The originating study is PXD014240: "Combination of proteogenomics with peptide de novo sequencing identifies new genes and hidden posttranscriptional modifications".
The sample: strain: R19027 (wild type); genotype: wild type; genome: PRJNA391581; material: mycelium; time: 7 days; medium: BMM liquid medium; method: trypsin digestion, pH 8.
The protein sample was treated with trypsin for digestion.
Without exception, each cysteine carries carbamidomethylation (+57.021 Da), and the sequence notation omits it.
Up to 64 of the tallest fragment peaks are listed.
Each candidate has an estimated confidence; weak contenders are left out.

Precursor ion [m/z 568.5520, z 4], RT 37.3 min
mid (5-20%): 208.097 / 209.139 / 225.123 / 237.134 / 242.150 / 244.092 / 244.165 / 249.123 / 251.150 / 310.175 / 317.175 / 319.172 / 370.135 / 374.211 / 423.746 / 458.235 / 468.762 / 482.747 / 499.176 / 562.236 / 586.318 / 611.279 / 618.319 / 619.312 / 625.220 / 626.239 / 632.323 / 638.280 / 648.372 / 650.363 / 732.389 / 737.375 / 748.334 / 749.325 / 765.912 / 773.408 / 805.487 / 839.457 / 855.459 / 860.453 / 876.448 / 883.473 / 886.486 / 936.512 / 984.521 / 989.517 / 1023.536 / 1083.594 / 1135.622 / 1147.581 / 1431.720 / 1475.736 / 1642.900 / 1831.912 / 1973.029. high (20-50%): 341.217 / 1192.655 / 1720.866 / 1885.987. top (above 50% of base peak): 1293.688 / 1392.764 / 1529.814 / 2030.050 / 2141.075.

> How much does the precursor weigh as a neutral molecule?
2270.179 Da, which is the difference m/z − 1.00728 multiplied by 4.

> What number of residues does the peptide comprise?
Its length is 21 residues.

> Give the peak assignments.
310.175: y2
648.372: y5
1135.622: y9
1192.655: y10
1293.688: y11
1392.764: y12
1529.814: y13
1642.900: y14
886.486: y15++
1885.987: y17
1973.029: y18
2030.050: y19
242.150: b2
1720.866: b17
2141.075: y20-NH3
225.123: b2-NH3
611.279: b7-H2O
209.139: internal-HV-CO
237.134: internal-HV
244.092: internal-GGE
251.150: internal-IH

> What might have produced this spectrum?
{"IQGSGGEIHVTGPAYRPLQYK": "99%"}